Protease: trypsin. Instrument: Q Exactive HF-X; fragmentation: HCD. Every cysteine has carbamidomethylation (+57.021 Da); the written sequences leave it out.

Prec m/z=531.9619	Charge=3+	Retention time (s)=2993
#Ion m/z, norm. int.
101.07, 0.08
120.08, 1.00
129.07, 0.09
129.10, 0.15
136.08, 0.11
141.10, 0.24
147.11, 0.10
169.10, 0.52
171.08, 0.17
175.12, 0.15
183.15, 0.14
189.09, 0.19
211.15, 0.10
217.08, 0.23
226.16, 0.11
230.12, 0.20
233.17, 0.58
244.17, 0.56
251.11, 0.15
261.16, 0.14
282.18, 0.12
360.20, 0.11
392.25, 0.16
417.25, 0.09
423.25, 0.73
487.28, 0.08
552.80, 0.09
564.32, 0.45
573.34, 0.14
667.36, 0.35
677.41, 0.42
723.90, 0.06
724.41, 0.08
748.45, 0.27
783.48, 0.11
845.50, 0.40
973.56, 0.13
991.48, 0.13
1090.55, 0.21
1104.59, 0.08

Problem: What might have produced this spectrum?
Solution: FLTQMPTRFEVPK (prob. 0.99)

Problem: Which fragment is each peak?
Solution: 120.08 = immonium F | 233.17 = a2 | 244.17 = y2 | 667.36 = y11++ | 129.10 = y1-H2O | 261.16 = b2 | 973.56 = y8 | 226.16 = y2-H2O | 147.11 = y1 | 552.80 = y9++ | 487.28 = y8++ | 101.07 = immonium Q | 724.41 = y12++ iso1 | 1104.59 = y9 | 723.90 = y12++
Looks chimeric with: TDPAIFLER, 2+, precursor 531.30. Ions: 175.12 = y1 | 217.08 = b2 | 417.25 = y3 | 564.32 = y4 | 677.41 = y5 | 748.45 = y6 | 845.50 = y7